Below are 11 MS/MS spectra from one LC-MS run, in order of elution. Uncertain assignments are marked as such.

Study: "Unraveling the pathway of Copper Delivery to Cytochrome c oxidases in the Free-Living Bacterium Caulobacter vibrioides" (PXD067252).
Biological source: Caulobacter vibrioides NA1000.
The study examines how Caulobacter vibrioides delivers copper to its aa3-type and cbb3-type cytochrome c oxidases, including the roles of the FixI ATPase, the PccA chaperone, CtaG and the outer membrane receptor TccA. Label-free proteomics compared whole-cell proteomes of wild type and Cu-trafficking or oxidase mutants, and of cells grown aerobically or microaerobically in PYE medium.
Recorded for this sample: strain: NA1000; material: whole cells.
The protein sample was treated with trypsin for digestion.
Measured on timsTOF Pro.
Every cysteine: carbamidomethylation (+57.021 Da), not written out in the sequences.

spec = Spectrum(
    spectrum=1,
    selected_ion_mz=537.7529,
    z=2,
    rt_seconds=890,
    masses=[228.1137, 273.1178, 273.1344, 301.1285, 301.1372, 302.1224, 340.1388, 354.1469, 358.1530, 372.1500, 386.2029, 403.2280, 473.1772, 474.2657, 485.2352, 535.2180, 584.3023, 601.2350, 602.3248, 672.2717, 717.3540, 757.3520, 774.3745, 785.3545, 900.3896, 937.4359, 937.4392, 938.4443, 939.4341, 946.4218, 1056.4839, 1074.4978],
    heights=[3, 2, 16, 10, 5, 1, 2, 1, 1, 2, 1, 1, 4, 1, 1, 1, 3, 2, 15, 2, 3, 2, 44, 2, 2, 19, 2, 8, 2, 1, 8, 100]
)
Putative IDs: {"HYGDQAIDR": "very high"}
Mods: none
Theoretical neutral mass: 1073.4890 Da
Precursor mass error: +2.1 ppm
Bond coverage: 8 of 8
Taxon: Caulobacter vibrioides
Stretches of unproven order: none
Marked peaks: y2-NH3 = 273.1178; a2 = 273.1344; b2 = 301.1285; b3-H2O = 340.1388; b3 = 358.1530; GDQA internal = 372.1500; y3-NH3 = 386.2029; y3 = 403.2280; b4 = 473.1772; y4 = 474.2657; b5 = 601.2350; y5 = 602.3248; b6 = 672.2717; y6 = 717.3540; y7-NH3 = 757.3520; y7 = 774.3745; b7 = 785.3545; b8 = 900.3896; y8 = 937.4359; y8 13C = 938.4443; parent = 1074.4978

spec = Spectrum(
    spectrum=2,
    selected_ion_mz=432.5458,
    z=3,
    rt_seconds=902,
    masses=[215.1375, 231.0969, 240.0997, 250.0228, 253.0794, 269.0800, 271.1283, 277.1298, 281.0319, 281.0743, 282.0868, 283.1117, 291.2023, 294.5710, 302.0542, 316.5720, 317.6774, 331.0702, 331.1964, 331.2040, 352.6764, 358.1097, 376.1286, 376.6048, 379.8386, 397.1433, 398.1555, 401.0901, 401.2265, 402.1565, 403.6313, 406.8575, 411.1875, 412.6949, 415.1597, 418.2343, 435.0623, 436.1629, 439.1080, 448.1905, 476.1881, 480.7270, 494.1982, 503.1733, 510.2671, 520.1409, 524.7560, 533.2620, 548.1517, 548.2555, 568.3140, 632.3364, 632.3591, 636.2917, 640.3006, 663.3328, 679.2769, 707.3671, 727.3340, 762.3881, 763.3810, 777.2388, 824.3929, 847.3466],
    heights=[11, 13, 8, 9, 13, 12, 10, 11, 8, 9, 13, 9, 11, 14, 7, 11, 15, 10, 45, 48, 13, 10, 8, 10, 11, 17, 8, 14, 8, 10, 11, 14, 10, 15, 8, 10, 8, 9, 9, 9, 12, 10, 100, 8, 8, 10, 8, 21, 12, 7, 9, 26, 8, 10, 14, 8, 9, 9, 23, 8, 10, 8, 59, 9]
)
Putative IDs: {"TQEIPSGHDPSK": "moderate", "TEQIPSGHDPSK": "very low"}
Marked peaks for the leading candidate: y3 = 331.1964; y8²⁺ = 412.6949; y10-H2O²⁺ = 524.7560; y6 = 640.3006; y7 = 727.3340; y8 = 824.3929

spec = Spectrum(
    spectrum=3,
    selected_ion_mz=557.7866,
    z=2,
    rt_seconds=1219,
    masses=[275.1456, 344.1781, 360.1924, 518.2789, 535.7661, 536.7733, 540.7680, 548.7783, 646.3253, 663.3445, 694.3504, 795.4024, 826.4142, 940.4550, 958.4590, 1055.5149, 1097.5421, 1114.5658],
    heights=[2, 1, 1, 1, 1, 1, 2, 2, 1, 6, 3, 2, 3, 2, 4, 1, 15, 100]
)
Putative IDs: {"RYTLEYNR": "very high"}
Mods: none
Theoretical neutral mass: 1113.5567 Da
Precursor mass error: +1.7 ppm
Bond coverage: 6 of 7
Taxon: Caulobacter vibrioides
Stretches of unproven order: L4-E5
Marked peaks: parent-H2O²⁺ = 548.7783; b5-NH3 = 646.3253; b5 = 663.3445; y5 = 694.3504; y6 = 795.4024; b6 = 826.4142; b7 = 940.4550; y7 = 958.4590; parent = 1114.5658

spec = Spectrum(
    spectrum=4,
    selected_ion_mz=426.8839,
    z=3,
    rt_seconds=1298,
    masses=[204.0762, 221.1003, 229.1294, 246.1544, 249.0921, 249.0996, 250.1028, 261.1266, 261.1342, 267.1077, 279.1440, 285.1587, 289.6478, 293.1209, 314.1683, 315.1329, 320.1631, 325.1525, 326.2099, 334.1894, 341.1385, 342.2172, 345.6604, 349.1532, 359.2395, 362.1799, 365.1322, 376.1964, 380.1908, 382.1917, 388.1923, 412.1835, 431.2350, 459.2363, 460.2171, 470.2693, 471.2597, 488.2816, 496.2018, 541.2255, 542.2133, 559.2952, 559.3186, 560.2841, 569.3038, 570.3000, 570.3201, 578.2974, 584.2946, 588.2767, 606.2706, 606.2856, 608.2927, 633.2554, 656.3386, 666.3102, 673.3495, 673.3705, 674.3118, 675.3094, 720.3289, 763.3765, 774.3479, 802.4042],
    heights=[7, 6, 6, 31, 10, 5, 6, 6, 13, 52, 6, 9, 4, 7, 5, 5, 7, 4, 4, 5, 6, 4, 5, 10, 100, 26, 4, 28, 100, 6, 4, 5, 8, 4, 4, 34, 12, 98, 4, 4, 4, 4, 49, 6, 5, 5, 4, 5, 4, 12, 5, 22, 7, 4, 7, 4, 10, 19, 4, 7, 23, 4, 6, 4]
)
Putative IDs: {"EHLPENAEIAR": "very high"}
Mods: none
Theoretical neutral mass: 1277.6364 Da
Precursor mass error: -5.1 ppm
Bond coverage: 8 of 10
Taxon: Caulobacter vibrioides
Stretches of unproven order: E1-H2, A10-R11
Marked peaks: y2-NH3 = 229.1294; y2 = 246.1544; b2-H2O = 249.0996; b2 = 267.1077; AEI internal = 314.1683; y3 = 359.2395; b3-H2O = 362.1799; b3 = 380.1908; PENA internal = 412.1835; b4-H2O = 459.2363; y4-H2O = 470.2693; y4-NH3 = 471.2597; y4 = 488.2816; PENAE internal = 541.2255; y5 = 559.3186; b5-H2O = 588.2767; b5 = 606.2856; y6-NH3 = 656.3386; b6 = 720.3289; y7 = 802.4042

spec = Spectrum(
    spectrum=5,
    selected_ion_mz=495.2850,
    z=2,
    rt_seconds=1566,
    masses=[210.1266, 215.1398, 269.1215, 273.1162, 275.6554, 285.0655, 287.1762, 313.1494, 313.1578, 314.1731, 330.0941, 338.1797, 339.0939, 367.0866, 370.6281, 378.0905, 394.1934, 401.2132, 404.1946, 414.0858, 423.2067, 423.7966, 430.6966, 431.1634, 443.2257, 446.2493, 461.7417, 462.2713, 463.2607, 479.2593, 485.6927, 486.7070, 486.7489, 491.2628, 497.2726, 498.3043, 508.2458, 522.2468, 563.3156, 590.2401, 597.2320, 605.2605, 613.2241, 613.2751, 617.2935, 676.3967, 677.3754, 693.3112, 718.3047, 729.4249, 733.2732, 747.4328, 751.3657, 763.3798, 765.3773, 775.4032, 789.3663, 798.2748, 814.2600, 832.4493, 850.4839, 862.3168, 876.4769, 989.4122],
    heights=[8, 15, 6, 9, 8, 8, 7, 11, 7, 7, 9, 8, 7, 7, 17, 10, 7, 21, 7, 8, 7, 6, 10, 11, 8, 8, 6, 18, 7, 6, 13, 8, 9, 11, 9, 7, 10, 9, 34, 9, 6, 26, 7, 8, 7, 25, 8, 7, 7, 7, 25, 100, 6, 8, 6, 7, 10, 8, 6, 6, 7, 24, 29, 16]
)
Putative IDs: {"IEALTTSVR": "very high"}
Mods: none
Theoretical neutral mass: 988.5553 Da
Precursor mass error: +0.1 ppm
Bond coverage: 5 of 8
Taxon: Caulobacter vibrioides
Stretches of unproven order: T6-R9
Marked peaks: a2 = 215.1398; b3 = 314.1731; y4 = 462.2713; y5 = 563.3156; y6 = 676.3967; y7-H2O = 729.4249; y7 = 747.4328; y8 = 876.4769

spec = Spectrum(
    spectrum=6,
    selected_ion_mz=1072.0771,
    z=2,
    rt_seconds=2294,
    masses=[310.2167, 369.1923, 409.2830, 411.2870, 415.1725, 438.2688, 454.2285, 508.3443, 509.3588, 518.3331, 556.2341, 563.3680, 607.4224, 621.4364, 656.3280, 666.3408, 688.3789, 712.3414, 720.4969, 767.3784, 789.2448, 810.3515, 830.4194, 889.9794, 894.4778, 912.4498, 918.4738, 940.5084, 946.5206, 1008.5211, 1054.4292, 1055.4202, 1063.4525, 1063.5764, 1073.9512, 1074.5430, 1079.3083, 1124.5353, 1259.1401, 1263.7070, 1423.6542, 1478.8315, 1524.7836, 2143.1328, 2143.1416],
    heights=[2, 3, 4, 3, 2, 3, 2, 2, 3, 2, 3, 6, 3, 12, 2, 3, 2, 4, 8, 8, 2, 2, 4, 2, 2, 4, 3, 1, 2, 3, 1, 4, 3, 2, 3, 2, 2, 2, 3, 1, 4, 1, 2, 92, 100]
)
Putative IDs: {"VPLVVIVGENDQITPAEGHR": "very high"}
Mods: none
Theoretical neutral mass: 2142.1433 Da
Precursor mass error: -1.7 ppm
Bond coverage: 10 of 19
Taxon: Caulobacter vibrioides
Stretches of unproven order: V1-L3, G8-D11, P15-E17, G18-R20
Marked peaks: b3 = 310.2167; y3 = 369.1923; b4 = 409.2830; b5 = 508.3443; b6 = 621.4364; y6 = 666.3408; y13²⁺ = 712.3414; b7 = 720.4969; y7 = 767.3784; y9 = 1008.5211; parent-NH3²⁺ = 1063.5764; b12 = 1263.7070; y13 = 1423.6542; parent = 2143.1416

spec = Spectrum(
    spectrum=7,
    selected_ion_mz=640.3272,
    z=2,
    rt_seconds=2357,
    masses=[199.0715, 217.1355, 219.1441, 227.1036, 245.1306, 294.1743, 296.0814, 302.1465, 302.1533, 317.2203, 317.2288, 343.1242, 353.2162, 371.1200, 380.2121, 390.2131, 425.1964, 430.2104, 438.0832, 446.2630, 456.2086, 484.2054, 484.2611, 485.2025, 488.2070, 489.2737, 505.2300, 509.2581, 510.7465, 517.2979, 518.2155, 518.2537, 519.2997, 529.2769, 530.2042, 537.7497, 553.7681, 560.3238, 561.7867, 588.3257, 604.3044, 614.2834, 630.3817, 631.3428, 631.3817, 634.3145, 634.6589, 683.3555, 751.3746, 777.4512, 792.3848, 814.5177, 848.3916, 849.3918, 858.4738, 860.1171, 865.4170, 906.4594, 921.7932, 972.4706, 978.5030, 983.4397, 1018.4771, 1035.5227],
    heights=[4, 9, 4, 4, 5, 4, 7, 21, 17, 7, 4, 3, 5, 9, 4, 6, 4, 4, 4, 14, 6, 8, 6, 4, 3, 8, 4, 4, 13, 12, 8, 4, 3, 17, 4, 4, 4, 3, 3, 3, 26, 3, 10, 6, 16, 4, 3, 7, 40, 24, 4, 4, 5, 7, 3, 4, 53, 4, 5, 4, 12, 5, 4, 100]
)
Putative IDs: {"MIGLNFDVTNR": "very high"}
Mods: none
Theoretical neutral mass: 1278.6391 Da
Precursor mass error: +0.6 ppm
Bond coverage: 7 of 10
Taxon: Caulobacter vibrioides
Stretches of unproven order: M1-I2, T9-R11
Marked peaks: a2 = 217.1355; b2 = 245.1306; b3 = 302.1533; y3 = 390.2131; y4 = 489.2737; y9-H2O²⁺ = 509.2581; b5 = 529.2769; y5 = 604.3044; y6 = 751.3746; y7-NH3 = 848.3916; y7 = 865.4170; y8 = 978.5030; y9 = 1035.5227
Probable second peptide in the scan: EDSGLFLAEGLK, 2+, precursor 639.83. Ions: y3 = 317.2203; y4 = 446.2630; y5 = 517.2979; y6 = 630.3817; y7 = 777.4512

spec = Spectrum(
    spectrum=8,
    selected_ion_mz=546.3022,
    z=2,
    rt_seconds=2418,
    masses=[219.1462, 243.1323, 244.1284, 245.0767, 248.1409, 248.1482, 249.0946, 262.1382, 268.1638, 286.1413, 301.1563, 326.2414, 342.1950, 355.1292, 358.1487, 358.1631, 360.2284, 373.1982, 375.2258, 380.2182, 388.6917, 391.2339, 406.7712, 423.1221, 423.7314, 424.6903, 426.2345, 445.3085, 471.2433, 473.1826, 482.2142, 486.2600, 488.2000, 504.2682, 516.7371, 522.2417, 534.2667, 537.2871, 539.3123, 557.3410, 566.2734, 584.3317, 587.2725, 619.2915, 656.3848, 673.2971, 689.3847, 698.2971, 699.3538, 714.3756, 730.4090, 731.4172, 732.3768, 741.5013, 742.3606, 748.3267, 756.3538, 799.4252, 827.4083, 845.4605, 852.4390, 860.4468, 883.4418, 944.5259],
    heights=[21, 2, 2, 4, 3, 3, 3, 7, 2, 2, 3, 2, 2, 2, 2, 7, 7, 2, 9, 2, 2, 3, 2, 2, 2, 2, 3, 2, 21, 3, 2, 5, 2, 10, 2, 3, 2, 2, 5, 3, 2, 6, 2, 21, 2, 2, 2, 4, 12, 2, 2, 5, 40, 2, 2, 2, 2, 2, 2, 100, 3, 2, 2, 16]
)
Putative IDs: {"VFLGM[Oxidation]APGVGK": "moderate"}
Marked peaks: a2 = 219.1462; b3 = 360.2284; parent-H2O²⁺ = 537.2871; b7-H2O = 714.3756; b7 = 732.3768; y9 = 845.4605

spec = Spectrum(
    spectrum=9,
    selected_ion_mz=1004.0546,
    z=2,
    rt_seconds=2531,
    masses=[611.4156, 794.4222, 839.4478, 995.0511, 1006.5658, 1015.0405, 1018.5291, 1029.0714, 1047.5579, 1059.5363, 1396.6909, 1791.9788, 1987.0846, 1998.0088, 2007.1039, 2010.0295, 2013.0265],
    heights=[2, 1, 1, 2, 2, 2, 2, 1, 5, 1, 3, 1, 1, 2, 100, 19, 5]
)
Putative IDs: {"ITLLGLPDHPGVSSQIFGR": "low"}
Marked peaks: b6 = 611.4156; y7 = 794.4222; parent-H2O²⁺ = 995.0511; y10 = 1047.5579; y13 = 1396.6909; parent = 2007.1039

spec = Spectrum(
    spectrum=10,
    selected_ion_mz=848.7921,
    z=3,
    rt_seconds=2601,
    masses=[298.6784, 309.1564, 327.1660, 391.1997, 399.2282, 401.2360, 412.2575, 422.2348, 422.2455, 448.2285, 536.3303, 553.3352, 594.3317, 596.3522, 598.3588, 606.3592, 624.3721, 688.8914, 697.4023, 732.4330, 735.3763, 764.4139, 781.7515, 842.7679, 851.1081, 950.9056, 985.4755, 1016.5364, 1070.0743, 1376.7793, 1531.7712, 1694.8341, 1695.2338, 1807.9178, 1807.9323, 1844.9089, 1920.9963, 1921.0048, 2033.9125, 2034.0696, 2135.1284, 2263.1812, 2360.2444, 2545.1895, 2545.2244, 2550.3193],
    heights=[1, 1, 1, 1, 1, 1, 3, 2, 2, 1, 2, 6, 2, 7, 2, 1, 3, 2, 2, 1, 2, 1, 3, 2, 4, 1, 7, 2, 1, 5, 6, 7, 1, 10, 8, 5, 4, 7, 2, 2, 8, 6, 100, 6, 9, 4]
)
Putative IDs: {"AIPGATLILYPGVGHVPMEQIPDR": "high"}
Mods: none
Theoretical neutral mass: 2543.3570 Da
Precursor mass error: -1.0 ppm
Bond coverage: 9 of 23
Taxon: Caulobacter vibrioides
Stretches of unproven order: A1-I2, G4-A5, P11-V16, P17-R24
Marked peaks: PGAT internal = 327.1660; PGVGH internal = 448.2285; PGATLI internal = 553.3352; b7-H2O = 606.3592; b7 = 624.3721; y8 = 985.4755; y14 = 1531.7712; y15 = 1694.8341; y16 = 1807.9178; y17 = 1920.9963; y18 = 2034.0696; y19 = 2135.1284; y21 = 2263.1812; y22 = 2360.2444
Probable second peptide in the scan: LKLTFELPDEETADELTPNLPR, 3+, precursor 847.77. Ions: y5 = 596.3522; y6 = 697.4023; b6 = 732.4330; b16 = 1844.9089

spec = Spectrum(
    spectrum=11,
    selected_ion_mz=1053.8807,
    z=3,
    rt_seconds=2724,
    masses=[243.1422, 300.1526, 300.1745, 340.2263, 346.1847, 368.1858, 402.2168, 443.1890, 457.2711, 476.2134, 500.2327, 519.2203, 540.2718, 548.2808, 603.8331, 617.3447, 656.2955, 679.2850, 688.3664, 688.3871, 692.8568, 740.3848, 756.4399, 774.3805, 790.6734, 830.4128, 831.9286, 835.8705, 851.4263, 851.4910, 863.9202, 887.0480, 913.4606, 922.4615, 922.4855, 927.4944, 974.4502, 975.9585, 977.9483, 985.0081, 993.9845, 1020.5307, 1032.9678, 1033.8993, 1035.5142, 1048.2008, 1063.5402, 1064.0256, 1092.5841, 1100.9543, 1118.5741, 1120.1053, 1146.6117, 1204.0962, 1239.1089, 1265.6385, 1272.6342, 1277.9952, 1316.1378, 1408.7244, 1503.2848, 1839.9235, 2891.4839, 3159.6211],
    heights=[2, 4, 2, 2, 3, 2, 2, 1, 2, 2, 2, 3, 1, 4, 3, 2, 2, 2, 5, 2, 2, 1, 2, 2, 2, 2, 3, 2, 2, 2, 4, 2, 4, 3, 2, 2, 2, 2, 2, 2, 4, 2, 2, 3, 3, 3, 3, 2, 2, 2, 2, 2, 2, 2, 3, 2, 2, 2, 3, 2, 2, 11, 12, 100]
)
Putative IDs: {"GGGVPCLIAVHHNATGNALDLGLAYASAIGGGR": "high"}
Mods: only the fixed ones
Theoretical neutral mass: 3158.6043 Da
Precursor mass error: +5.0 ppm
Bond coverage: 10 of 32
Taxon: Caulobacter vibrioides
Stretches of unproven order: G1-P5, C6-V10, H11-A18, D20-L21, G22-L23, S27-I29, G30-R33
Marked peaks: y4 = 346.1847; b5 = 368.1858; y7 = 617.3447; y8 = 688.3664; y9 = 851.4263; b18²⁺ = 863.9202; y10 = 922.4855; parent-NH3³⁺ = 1048.2008; y12 = 1092.5841; y23²⁺ = 1118.5741; b19 = 1839.9235; parent = 3159.6211